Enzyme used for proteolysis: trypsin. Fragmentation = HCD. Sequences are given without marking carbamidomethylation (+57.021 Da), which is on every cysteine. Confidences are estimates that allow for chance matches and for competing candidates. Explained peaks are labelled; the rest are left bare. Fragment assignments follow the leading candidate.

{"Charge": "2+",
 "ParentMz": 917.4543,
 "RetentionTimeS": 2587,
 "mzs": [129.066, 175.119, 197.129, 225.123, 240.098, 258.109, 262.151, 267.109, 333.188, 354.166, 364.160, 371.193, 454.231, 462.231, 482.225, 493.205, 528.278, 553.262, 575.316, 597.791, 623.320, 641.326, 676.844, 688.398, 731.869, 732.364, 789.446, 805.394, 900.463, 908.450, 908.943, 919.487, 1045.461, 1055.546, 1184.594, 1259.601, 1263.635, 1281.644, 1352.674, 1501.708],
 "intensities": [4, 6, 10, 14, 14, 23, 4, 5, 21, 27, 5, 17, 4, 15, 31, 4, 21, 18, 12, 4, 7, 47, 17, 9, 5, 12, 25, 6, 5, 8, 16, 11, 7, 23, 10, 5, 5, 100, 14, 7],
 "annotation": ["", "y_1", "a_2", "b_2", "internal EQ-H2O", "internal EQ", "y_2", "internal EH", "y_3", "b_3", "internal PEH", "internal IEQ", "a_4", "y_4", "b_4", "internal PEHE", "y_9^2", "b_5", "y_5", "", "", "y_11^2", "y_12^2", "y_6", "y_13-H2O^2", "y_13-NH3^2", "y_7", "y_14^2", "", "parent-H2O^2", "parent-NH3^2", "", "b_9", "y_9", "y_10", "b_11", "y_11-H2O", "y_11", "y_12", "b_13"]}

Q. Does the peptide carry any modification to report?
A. Yes, as follows: cyclisation to pyroglutamate on the N-terminus.

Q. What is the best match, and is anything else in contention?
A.
  (pyro)-QIEQAPEHETLLEASR: very strong, 99%